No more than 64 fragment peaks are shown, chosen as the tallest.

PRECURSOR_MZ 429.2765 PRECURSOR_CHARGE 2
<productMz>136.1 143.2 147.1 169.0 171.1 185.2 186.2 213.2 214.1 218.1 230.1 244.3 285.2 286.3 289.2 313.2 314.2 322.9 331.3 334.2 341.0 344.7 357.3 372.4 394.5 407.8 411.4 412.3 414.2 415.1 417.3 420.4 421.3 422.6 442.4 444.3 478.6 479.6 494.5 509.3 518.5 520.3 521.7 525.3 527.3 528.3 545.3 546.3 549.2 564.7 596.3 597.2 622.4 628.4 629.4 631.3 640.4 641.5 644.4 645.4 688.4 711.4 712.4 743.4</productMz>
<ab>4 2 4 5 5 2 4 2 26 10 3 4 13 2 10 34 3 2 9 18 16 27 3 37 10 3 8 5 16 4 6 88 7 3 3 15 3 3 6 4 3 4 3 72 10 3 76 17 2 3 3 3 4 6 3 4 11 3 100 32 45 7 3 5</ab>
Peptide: GGVVTILAK
Posterior probability: 0.99
Modifications: none
Monoisotopic mass: 856.5382 Da
Precursor mass error: +0.3 ppm
Backbone bonds with an ion: 7 of 8
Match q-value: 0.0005
Neutral mass: 856.538 Da
Order not fixed by the main ion series: none
Fragment ions: 147.1 y1; 218.1 y2; 331.3 y3; 444.3 y4; 545.3 y5; 644.4 y6; 743.4 y7; 372.4 y7++; 214.1 b3; 414.2 b5; 527.3 b6; 640.4 b7; 711.4 b8; 509.3 b6-H2O; 622.4 b7-H2O; 285.2 a4; 313.2 b4 or y3-H2O; 420.4 prec-H2O++; 415.1 b5 M+1; 546.3 y5 M+1; 641.5 b7 M+1; 645.4 y6 M+1; 712.4 b8 M+1

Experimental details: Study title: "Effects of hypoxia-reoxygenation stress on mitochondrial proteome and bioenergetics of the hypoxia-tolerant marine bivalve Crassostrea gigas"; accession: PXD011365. Species of origin: Magallana gigas. Sample details: material: gill mitochondria; extract: phosphoprotein-enriched mitochondrial proteins. Cleavage enzyme: trypsin. Fragment tolerance: 0.5 m/z.